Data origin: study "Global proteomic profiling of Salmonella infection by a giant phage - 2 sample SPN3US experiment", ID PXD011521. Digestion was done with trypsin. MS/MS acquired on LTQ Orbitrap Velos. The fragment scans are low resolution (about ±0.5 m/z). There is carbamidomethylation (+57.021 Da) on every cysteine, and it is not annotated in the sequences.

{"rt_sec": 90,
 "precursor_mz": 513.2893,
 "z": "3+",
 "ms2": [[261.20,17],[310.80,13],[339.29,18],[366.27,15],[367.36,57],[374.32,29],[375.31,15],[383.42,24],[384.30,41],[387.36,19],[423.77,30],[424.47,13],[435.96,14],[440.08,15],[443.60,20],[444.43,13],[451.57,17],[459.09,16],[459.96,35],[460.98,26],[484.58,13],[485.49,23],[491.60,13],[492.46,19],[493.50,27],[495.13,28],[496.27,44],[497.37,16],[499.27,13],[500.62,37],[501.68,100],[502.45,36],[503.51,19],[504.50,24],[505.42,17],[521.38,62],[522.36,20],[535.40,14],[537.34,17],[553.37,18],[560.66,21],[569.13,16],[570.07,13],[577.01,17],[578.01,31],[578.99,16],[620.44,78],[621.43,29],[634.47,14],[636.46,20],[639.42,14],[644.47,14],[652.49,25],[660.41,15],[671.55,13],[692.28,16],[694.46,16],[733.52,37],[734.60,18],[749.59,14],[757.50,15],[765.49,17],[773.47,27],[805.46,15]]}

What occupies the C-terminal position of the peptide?
K (lysine).

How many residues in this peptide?
It has 13 residues.

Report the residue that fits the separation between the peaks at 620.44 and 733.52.
Difference 113.08, in line with leucine or isoleucine (L/I) (residue mass 113.08).

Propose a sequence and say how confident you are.
MRYVAIALVLM[Oxidation]NK (very strong, 99%)

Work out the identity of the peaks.
261.20 (y2+); 367.36 (y6++); 495.13 (y9++); 500.62 (b9-H2O++); 521.38 (y4+); 522.36 (y4+ iso1); 620.44 (y5+); 639.42 (b11++); 733.52 (y6+); 805.46 (b7+)

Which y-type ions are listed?
y2, y4, y5, y6 and y9.

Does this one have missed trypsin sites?
The count is 1, after R2.

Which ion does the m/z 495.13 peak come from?
m/z 495.13 is y9++: the last 9 residues (AIALVLMNK), charge 2+.

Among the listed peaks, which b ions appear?
b7 and b11.